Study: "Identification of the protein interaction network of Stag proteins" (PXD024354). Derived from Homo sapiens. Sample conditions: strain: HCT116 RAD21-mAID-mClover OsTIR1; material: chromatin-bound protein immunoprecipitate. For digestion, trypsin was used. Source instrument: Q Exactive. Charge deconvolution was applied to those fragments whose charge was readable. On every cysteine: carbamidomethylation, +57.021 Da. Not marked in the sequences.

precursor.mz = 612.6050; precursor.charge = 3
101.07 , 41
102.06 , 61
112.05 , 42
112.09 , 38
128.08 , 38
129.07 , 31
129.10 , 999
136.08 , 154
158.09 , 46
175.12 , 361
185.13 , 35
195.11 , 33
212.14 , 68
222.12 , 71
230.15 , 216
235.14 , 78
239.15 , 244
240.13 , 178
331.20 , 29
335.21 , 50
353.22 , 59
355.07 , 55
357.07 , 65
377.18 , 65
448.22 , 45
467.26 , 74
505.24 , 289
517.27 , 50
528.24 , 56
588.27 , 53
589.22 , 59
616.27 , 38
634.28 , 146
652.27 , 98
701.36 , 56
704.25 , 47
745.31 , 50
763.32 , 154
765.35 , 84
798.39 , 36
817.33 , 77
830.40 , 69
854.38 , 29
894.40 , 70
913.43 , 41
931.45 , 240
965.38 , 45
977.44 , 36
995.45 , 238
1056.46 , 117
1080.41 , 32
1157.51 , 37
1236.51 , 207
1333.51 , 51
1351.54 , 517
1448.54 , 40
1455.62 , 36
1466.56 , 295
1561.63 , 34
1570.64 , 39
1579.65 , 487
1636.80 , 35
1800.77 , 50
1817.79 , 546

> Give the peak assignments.
  175.12 y1
  377.18 y3
  448.22 y4
  505.24 y5
  634.28 y6
  763.32 y7
  965.38 y9
  1080.41 y10
  1236.51 y11
  1351.54 y12
  1466.56 y13
  1579.65 y14
  854.38 y15++
  158.09 y1-NH3
  616.27 y6-H2O
  745.31 y7-H2O
  1333.51 y12-H2O
  1448.54 y13-H2O
  1561.63 y14-H2O
  239.15 b2-H2O
  240.13 b2-NH3
  353.22 b3-NH3
  467.26 b4-H2O
  1056.46 b9-NH3
  528.24 b9-H2O++
  101.07 a1
  129.07 int GA
  102.06 Imm-E
  112.09 Imm-R-NH3

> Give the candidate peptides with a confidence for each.
QKIDDRDSDEEGASDR
Confidence: 99%

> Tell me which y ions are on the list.
y1, y3, y4, y5, y6, y7, y9, y10, y11, y12, y13, y14 and y15.

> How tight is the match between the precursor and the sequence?
Against the calculated m/z of 612.6049, the error is +0.1 ppm.

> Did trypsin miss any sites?
2, located after K2 and R6.